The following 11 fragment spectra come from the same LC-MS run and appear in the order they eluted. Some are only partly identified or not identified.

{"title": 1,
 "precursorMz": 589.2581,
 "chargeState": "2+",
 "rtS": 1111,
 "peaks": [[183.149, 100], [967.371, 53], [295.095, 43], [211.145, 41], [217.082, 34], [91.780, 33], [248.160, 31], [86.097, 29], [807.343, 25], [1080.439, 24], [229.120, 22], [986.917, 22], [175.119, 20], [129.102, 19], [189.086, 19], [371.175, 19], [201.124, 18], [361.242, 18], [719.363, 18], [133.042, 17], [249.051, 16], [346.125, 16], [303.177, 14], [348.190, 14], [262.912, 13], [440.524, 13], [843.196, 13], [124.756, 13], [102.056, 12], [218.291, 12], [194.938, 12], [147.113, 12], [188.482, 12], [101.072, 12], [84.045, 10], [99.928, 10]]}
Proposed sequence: PLC(+57.02)SQC(+57.02)EAGR 99%
PTMs: carbamidomethylation on C3 and carbamidomethylation on C6
Backbone bonds with an ion: 5 of 9
Measured neutral mass: 1176.502 Da
Fragment matches: 84.05 [immonium E-H2O]; 86.10 [immonium L/I]; 101.07 [immonium Q]; 102.06 [immonium E]; 133.04 [immonium C(cam)]; 175.12 [y1]; 183.15 [a2]; 211.15 [b2]; 303.18 [y3]; 371.18 [b3]; 807.34 [y7]; 967.37 [y8]; 1080.44 [y9]

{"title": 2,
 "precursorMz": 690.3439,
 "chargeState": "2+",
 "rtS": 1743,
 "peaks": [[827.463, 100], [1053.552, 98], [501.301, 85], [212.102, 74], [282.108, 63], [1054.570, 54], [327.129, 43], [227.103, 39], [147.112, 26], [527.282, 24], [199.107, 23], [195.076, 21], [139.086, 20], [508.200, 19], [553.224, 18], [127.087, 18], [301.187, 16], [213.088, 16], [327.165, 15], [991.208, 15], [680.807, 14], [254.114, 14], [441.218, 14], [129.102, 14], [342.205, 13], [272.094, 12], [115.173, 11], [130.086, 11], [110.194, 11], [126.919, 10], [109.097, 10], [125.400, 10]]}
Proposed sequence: (+57.02)-GPDPEPTQPGTVK 35%
Measured neutral mass: 1378.673 Da
Fragment matches: 129.10 [y1-H2O]; 130.09 [y1-NH3]; 147.11 [y1]; 199.11 [internal-PT]; 212.10 [b2]; 213.09 [internal-PD]; 227.10 [internal-PE]; 327.13 [b3]; 327.17 [internal-PTQ]; 501.30 [y5]; 527.28 [y10++]; 553.22 [b5]; 827.46 [y8]; 1053.55 [y10]

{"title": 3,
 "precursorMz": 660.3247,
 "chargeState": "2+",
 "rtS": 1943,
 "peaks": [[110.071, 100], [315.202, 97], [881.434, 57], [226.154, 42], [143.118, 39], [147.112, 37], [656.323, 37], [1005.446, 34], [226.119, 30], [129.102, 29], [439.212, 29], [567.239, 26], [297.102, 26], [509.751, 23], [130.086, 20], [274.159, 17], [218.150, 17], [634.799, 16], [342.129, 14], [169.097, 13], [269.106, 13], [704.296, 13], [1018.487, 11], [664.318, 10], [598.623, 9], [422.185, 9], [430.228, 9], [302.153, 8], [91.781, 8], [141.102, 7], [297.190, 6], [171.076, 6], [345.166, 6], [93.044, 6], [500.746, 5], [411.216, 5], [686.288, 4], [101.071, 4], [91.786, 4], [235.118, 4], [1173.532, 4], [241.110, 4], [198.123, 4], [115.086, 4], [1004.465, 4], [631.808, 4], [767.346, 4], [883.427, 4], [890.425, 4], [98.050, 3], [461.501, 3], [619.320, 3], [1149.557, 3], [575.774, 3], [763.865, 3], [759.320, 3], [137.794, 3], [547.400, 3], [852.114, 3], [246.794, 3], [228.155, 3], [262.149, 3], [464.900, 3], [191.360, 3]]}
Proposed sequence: (+57.02)-LMHPQPEDPAK 60%; LM(+57.02)HPQPEDPAK 10%
Too few site-determining ions to place the modification firmly.
Measured neutral mass: 1318.635 Da
Fragment matches for the leading candidate: 101.07 [immonium Q]; 110.07 [immonium H]; 129.10 [y1-H2O]; 130.09 [y1-NH3]; 141.10 [internal-PA-CO]; 143.12 [a1]; 147.11 [y1]; 169.10 [internal-PA]; 198.12 [internal-PQ-CO]; 218.15 [y2]; 226.12 [internal-PQ]; 235.12 [internal-HP]; 241.11 [internal-MH-CO]; 269.11 [internal-MH]; 274.16 [a2]; 297.19 [y3-H2O]; 302.15 [b2]; 315.20 [y3]; 342.13 [internal-PED]; 411.22 [a3]; 430.23 [y4]; 439.21 [b3]; 500.75 [y9-H2O++]; 509.75 [y9++]; 567.24 [internal-PQPED]; 656.32 [y6]; 664.32 [b5]; 881.43 [y8]; 890.43 [b7]; 1005.45 [b8]; 1018.49 [y9]; 1173.53 [b10]

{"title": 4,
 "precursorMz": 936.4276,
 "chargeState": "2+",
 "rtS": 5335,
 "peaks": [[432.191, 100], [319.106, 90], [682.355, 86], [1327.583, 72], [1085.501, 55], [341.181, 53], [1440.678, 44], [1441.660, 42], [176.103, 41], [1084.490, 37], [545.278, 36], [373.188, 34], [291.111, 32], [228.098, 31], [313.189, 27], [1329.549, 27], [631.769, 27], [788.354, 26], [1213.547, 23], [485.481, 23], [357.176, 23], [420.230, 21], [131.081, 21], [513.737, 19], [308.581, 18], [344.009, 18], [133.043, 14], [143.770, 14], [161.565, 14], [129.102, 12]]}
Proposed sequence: (+57.02)-TC(+57.02)LLNETGDEPFQYK 40%
Measured neutral mass: 1870.841 Da
Fragment matches: 129.10 [y1-H2O]; 131.08 [a1]; 133.04 [immonium C(cam)]; 291.11 [a2]; 319.11 [b2]; 357.18 [internal-LNE]; 373.19 [internal-PFQ]; 432.19 [b3]; 545.28 [b4]; 682.36 [y5]; 788.35 [b6]; 1084.49 [y9]; 1213.55 [y10]; 1327.58 [y11]; 1440.68 [y12]

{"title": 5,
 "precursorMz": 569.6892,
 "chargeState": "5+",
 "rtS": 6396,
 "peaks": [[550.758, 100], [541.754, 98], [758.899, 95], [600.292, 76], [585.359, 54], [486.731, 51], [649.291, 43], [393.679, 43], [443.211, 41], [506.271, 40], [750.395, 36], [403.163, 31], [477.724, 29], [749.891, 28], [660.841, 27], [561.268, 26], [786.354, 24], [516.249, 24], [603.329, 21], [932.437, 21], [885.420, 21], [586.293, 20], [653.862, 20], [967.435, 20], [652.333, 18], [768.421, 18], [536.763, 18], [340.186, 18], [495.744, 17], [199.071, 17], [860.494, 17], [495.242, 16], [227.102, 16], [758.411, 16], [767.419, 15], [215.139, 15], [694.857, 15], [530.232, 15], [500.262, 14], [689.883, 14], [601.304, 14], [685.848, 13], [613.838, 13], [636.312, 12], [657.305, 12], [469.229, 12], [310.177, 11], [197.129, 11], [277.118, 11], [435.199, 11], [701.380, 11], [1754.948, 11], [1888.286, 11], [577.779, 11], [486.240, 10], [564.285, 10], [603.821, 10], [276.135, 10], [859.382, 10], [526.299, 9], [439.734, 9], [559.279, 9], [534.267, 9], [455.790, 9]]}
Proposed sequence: RDYVDHVSQVEPVDGVVLVDPELVK and a potassium ion in place of a proton (+37.956 Da), position not fixed by the fragments 90%
Measured neutral mass: 2843.410 Da
Fragment matches: 197.13 [internal-PV]; 227.10 [internal-EP]; 340.19 [internal-PEL]; 393.68 [b6++]; 435.20 [b3]; 443.21 [b7++]; 477.72 [b8-H2O++]; 486.73 [b8++]; 506.27 [a4]; 516.25 [b4-H2O]; 534.27 [b4]; 541.75 [b9-H2O++]; 550.76 [b9++]; 585.36 [y5]; 600.29 [b10++]; 603.33 [y11++]; 649.29 [b5]; 652.33 [y12-NH3++]; 660.84 [y12++]; 701.38 [y13-H2O++]; 749.89 [y14-H2O++]; 750.40 [y14-NH3++]; 758.90 [y14++]; 786.35 [b6]; 885.42 [b7]

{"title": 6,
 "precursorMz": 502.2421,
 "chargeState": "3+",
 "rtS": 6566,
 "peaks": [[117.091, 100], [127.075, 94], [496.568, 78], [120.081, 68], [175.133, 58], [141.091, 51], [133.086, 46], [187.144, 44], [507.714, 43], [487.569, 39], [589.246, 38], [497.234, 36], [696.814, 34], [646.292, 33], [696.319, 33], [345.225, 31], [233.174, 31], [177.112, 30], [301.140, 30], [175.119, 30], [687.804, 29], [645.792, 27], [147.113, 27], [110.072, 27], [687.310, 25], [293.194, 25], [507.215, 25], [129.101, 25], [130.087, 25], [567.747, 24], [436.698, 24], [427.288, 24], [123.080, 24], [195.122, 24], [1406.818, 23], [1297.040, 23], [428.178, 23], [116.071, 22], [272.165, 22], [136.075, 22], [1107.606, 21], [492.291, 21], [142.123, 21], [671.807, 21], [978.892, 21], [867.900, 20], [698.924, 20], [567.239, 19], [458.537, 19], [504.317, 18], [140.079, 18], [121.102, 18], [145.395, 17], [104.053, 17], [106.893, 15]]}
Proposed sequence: LTIFEQENFLGR plus a calcium ion in place of two protons (+37.947 Da), site not determined 90%
Measured neutral mass: 1503.704 Da
Fragment matches: 120.08 [immonium F]; 175.12 [y1]; 187.14 [a2]; 345.23 [y3]; 492.29 [y4]; 496.57 [parent-NH3+++]; 589.25 [y9++]; 645.79 [y10++]; 646.29 [y10++ M+1]; 687.31 [y11-H2O++]; 687.80 [y11-NH3++]; 696.32 [y11++]

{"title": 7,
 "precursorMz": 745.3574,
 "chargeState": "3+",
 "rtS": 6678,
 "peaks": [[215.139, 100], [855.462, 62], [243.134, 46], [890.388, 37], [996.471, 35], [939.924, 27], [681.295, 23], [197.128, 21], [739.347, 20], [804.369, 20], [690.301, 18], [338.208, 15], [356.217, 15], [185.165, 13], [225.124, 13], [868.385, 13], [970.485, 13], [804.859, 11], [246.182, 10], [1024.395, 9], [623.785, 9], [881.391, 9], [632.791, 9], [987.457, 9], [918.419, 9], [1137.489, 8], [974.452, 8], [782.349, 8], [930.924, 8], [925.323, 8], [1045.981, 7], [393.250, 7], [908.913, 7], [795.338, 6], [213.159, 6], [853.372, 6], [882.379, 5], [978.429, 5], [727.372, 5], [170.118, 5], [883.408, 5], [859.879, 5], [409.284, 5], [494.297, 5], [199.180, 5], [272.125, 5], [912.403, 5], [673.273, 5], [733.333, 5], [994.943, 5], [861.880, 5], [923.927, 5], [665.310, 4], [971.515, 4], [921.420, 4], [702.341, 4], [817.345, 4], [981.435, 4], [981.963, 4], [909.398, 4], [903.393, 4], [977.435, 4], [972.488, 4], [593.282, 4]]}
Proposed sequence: EILVGDVGQTVDDPYTTFVK and a calcium ion in place of two protons (+37.947 Da), position not fixed by the fragments 90%
Measured neutral mass: 2233.050 Da
Fragment matches: 185.17 [internal-LV-CO]; 197.13 [y3++]; 213.16 [internal-LV]; 215.14 [a2]; 225.12 [b2-H2O]; 243.13 [b2]; 246.18 [y2]; 272.13 [internal-VGD]; 338.21 [b3-H2O]; 356.22 [b3]; 393.25 [y3]; 494.30 [y4]; 702.34 [y19+++]; 739.35 [parent-H2O+++]; 804.37 [y14++]; 853.37 [y15-NH3++]; 855.46 [y7]; 861.88 [y15++]; 881.39 [y16-H2O++]; 890.39 [y16++]; 930.92 [y17-H2O++]; 939.92 [y17++]; 970.49 [y8]; 987.46 [y18-H2O++]; 996.47 [y18++]

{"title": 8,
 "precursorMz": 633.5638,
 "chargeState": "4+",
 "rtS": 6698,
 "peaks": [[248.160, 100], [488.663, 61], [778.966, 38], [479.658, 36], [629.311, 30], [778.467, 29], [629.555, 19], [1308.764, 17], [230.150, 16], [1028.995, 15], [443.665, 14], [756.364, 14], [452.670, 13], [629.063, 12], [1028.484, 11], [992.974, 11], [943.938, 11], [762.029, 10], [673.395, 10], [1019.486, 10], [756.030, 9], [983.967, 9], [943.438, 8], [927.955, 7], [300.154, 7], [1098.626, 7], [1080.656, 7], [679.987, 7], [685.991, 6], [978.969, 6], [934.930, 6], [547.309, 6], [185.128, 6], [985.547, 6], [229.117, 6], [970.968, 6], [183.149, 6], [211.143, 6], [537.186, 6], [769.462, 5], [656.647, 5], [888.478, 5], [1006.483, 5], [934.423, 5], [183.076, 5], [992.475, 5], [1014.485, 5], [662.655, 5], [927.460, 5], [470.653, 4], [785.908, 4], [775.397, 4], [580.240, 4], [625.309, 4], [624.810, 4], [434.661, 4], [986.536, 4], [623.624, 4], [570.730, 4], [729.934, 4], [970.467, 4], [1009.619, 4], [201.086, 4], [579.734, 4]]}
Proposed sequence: EATESFASDPILYRPVAVALDTK plus a calcium ion in place of two protons (+37.947 Da), site not determined 40%
Measured neutral mass: 2530.226 Da
Fragment matches: 183.08 [b2-H2O]; 201.09 [b2]; 230.15 [y2-H2O]; 248.16 [y2]; 300.15 [internal-ALD]; 547.31 [y5]; 629.06 [parent-H2O++++]; 629.31 [parent-NH3++++]; 673.40 [y12++]; 729.93 [y13++]; 769.46 [y14-H2O++]; 778.47 [y14++]; 778.97 [y14++ M+1]; 934.42 [b17-H2O++]; 934.93 [b17-NH3++]; 943.44 [b17++]; 943.94 [b17++ M+1]; 983.97 [b18-H2O++]; 992.97 [b18++]; 1019.49 [b19-H2O++]; 1028.48 [b19++]; 1029.00 [b19++ M+1]

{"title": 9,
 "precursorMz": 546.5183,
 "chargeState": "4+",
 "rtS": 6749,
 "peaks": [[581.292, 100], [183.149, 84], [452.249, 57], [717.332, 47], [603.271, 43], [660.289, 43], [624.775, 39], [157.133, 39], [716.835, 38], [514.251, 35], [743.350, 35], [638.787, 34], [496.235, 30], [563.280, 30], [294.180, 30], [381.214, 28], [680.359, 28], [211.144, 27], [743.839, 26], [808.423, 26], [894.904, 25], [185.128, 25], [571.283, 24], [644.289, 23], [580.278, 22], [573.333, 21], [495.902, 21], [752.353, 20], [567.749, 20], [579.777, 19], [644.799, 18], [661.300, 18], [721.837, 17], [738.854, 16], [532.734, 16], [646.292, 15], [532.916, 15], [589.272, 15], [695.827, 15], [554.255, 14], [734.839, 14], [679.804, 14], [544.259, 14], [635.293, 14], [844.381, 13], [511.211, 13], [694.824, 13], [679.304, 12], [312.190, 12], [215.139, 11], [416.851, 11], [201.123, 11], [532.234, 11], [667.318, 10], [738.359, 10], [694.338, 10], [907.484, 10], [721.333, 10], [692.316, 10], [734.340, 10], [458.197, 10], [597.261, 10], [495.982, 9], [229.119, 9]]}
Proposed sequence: no confident match
Measured neutral mass: 2182.044 Da

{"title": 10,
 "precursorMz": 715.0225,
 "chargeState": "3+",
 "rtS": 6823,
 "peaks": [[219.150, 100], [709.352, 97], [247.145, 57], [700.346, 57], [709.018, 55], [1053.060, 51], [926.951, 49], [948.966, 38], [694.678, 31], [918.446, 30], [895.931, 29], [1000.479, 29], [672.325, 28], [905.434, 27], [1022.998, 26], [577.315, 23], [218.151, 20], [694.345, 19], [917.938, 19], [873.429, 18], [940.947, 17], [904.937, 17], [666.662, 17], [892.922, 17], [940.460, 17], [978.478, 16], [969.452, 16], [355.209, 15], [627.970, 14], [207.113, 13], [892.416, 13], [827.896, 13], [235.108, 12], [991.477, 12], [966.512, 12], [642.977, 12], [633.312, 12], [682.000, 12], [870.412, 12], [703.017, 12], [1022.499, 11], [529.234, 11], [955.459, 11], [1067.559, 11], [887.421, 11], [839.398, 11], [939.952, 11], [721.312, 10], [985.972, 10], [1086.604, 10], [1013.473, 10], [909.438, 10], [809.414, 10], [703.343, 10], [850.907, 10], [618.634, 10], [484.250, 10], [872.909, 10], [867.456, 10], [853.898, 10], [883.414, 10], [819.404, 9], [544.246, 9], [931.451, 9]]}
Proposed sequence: unidentified
Measured neutral mass: 2142.046 Da

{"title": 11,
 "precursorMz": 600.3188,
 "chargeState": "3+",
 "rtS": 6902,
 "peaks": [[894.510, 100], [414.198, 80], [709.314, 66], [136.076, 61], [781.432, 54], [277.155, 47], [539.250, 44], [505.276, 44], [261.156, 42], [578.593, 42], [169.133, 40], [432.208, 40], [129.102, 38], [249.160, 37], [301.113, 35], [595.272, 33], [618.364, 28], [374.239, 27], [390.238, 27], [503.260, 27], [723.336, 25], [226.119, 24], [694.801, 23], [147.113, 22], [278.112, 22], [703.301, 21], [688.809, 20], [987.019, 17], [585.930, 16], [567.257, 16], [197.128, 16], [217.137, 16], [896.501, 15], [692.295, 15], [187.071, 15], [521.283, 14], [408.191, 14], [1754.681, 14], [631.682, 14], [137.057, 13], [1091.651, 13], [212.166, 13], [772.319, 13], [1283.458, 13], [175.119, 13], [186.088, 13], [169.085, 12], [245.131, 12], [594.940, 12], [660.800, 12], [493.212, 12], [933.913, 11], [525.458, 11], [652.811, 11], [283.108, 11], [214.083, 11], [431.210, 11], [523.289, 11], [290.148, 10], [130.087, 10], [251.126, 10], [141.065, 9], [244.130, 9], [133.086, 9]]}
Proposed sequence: (+57.02)-SSSIYNPVIYIMLNK 75%
Measured neutral mass: 1797.935 Da
Fragment matches: 129.10 [y1-H2O]; 130.09 [y1-NH3]; 136.08 [immonium Y]; 147.11 [y1]; 169.13 [internal-PV-CO]; 197.13 [internal-PV]; 214.08 [b2-H2O]; 217.14 [internal-IM-CO]; 244.13 [y2-NH3]; 245.13 [internal-IM]; 249.16 [internal-IY-CO]; 261.16 [y2]; 277.16 [internal-IY]; 278.11 [internal-YN]; 301.11 [b3-H2O]; 374.24 [y3]; 390.24 [internal-IYI]; 414.20 [b4-H2O]; 432.21 [b4]; 505.28 [y4]; 523.29 [y13+++]; 595.27 [b5]; 618.36 [y5]; 709.31 [b6]; 781.43 [y6]; 894.51 [y7]

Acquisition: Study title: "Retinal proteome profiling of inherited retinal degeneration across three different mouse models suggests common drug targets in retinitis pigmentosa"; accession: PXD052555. Organism(s): Mus musculus. Sample conditions: material: retina; genotype: wild type; health: healthy; time: postnatal day 38; setting: dark rearing to postnatal day 28, then cyclic light rearing for 9 days; sex: male. Proteolytic enzyme: trypsin. How were the spectra acquired? On Q Exactive, using HCD.